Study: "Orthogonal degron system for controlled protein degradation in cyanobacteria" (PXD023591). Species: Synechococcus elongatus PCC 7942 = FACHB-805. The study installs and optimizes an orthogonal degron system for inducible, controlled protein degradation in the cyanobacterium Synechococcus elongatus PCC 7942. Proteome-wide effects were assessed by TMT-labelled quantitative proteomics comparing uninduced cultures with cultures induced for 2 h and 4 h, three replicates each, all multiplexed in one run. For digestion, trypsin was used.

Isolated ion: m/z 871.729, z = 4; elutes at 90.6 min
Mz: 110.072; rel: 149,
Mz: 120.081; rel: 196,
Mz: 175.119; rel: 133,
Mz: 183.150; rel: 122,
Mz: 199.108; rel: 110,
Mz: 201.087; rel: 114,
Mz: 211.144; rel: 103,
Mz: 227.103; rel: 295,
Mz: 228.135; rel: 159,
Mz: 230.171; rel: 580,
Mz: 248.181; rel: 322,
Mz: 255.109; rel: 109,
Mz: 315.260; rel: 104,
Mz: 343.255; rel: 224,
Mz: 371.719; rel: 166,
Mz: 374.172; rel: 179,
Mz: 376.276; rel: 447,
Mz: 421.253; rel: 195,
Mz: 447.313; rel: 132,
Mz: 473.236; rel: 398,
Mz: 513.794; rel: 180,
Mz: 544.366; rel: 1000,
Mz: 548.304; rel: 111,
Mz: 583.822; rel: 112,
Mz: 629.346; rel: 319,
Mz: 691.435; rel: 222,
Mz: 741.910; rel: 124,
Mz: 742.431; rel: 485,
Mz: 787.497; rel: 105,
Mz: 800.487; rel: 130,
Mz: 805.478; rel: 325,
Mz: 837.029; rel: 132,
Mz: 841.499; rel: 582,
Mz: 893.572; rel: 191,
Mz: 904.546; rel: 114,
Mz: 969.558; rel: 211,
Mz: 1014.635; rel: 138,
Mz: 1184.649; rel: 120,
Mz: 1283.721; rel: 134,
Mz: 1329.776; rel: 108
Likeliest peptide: (tmt)-AAQELVQGSAVQAEAVPEFPLSQVNFPAK(tmt) - 90%
Modifications: a TMT 6/10/11-plex tag on the N-terminus and a TMT 6/10/11-plex tag on K29
Calculated monoisotopic mass: 3482.8815 Da
Share of listed intensity explained: 67%
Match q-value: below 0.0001
From protein: Tyrosine--tRNA ligase (tyrS, Q31K19)
Position in protein: 311-339
Species: Synechococcus elongatus
Observed mass: 3482.887 Da
Order not fixed by the main ion series: A1-E4, G8-A10, Q12-F19, P20-Q23
Fragment matches: 544.366 (y3), 841.499 (b6), 230.171 (whole tag), 742.431 (b5), 376.276 (y1), 805.478 (y5), 629.346 (b4), 227.103 (internal-PE), 691.435 (y4), 969.558 (b7), 120.081 (imm(F)), 374.172 (internal-PEF), 228.135 (internal-VQ), 1283.721 (b11), 447.313 (y2), 183.150 (internal-PL-CO), 1184.649 (b10), 904.546 (y6), 201.087 (internal-AE), 199.108 (internal-PE-CO), 1329.776 (y10), 211.144 (internal-PL)